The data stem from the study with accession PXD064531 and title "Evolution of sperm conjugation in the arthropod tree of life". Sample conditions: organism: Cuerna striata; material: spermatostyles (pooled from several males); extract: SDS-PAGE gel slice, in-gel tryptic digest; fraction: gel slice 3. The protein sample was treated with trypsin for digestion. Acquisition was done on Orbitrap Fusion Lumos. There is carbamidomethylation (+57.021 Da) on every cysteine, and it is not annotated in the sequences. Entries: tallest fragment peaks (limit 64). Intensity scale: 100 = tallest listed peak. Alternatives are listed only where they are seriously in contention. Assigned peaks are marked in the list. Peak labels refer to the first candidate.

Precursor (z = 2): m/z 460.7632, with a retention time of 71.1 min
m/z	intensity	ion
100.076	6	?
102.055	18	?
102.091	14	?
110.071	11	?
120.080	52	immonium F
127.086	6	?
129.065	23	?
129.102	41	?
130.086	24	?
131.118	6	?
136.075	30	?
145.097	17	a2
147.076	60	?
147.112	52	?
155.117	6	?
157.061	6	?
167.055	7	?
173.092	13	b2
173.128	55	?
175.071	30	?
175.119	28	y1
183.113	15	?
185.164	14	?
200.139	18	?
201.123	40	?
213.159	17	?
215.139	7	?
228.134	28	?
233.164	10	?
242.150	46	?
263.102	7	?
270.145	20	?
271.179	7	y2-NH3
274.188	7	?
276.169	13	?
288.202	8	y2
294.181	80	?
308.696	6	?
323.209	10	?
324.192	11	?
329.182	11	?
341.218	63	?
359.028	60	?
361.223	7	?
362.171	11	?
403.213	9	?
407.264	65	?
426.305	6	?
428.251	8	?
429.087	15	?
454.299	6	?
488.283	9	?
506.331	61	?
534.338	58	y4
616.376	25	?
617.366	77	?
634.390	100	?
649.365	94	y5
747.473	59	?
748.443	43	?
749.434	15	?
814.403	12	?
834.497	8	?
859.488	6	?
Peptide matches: {"ATVDFVLR": "98%"}
Formula: C42H69N11O12
Calculated monoisotopic mass: 919.5127 Da
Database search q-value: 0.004
Observed mass: 919.512 Da